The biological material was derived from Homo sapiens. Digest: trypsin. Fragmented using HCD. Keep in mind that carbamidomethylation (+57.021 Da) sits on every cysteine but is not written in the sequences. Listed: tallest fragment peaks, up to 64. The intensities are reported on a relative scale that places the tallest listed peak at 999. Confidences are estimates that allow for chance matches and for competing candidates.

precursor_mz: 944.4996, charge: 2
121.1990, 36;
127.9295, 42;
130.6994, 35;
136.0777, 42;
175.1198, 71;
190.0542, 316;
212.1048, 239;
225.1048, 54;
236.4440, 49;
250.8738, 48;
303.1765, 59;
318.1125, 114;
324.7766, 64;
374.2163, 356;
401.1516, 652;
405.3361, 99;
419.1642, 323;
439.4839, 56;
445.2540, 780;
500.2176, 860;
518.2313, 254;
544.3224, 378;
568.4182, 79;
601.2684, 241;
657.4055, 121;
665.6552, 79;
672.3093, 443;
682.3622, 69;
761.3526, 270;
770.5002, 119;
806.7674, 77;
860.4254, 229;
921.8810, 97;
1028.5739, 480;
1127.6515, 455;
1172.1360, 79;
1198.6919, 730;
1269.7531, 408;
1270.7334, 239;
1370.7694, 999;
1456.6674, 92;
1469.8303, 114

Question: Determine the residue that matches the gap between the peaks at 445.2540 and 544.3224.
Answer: The observed gap, 99.0684, agrees with the residue mass of valine (V), 99.0684.

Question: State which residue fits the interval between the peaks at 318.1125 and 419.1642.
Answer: Between the peaks lies a gap of 101.0517, matching threonine (T), for which the residue mass is 101.0477.

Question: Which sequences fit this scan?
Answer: [Acetyl]-M[Oxidation]QTVTAAVEELLVAAQR
Reliability: secure
Lower-ranked matches: none close

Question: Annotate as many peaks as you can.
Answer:
mz,ion
1370.7694,y13
500.2176,b4-18
445.2540,y4
1198.6919,y11
401.1516,b3-18
1028.5739,y9
1127.6515,y10
672.3093,b6-18
544.3224,y5
374.2163,y3
419.1642,b3
190.0542,b1
761.3526,b7
518.2313,b4
601.2684,b5-18
860.4254,b8
657.4055,y6
770.5002,y7
1469.8303,y14
318.1125,b2
175.1198,y1
303.1765,y2

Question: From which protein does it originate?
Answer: Growth arrest and DNA damage-inducible protein GADD45 beta (GADD45B, O75293), residues 16 to 32.

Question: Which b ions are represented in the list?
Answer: b1, b2, b3, b4, b7 and b8.

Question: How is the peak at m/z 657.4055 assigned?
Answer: The signal at m/z 657.4055 corresponds to y6, namely the last 6 residues (LVAAQR), charge 1+.